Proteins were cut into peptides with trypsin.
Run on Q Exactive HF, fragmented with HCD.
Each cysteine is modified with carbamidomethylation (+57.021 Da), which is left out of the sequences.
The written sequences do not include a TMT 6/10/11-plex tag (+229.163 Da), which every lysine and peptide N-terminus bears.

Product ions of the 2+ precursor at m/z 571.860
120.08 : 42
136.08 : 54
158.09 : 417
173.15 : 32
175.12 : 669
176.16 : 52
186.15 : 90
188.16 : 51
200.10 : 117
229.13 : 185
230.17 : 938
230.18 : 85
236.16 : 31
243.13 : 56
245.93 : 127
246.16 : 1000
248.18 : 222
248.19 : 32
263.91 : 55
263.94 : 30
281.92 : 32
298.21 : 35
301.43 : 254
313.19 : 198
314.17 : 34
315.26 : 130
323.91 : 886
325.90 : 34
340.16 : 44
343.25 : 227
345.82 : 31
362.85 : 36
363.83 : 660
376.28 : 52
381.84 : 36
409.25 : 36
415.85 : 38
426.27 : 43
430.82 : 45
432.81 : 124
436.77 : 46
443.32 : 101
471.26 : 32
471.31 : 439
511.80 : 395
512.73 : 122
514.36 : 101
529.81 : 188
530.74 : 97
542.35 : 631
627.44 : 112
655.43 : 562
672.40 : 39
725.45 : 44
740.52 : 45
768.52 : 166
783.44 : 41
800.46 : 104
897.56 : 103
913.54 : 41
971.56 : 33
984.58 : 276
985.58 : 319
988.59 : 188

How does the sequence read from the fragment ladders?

Precursor at m/z 571.860 and 2+, hence neutral mass 1141.705 Da.

Stepping through the y ions from the C-terminus, beginning from water plus a proton (19.018):
y1 175.12: +156.10 = R
y2 246.16: +71.04 = A
y? 672.40: +426.24 = an unassigned stretch
y? 800.46: +128.06 = Q
From the last y ion to the whole peptide (MH+): 342.25 = L/I with the terminal +229.16

Series: b; read from: N-terminus; start: a proton (1.007):
b1 343.25: +342.24 = L/I with the terminal +229.16
b2 471.31: +128.06 = Q
b3 542.35: +71.04 = A
b4 655.43: +113.08 = L/I
b5 768.52: +113.09 = L/I
b6 897.56: +129.04 = E
Step from the final b ion to the whole peptide (MH+ - H2O): 227.14 = perhaps A + R, or L/I + N, or Q + V (order unknown)

LQALLEAR is the matched peptide, and its calculated mass is 1141.702 Da. The steps do not tell L from I, so the letters chosen there are not shown by the ladders.

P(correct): 99%
Peaks accounted for: 246.16 y2, 230.17 tag ion, 175.12 y1, 542.35 b3, 655.43 b4, 471.31 b2, 158.09 y1-NH3, 343.25 b1, 313.19 internal QAL, 229.13 y2-NH3, 768.52 b5, 315.26 a1, 200.10 internal QA, 627.44 a4, 800.46 y7, 897.56 b6, 443.32 a2, 514.36 a3, 243.13 internal LE, 740.52 a5, 426.27 internal QALL, 783.44 y7-NH3, 672.40 y6, 298.21 internal ALL, 314.17 internal LEA, 471.26 y4-NH3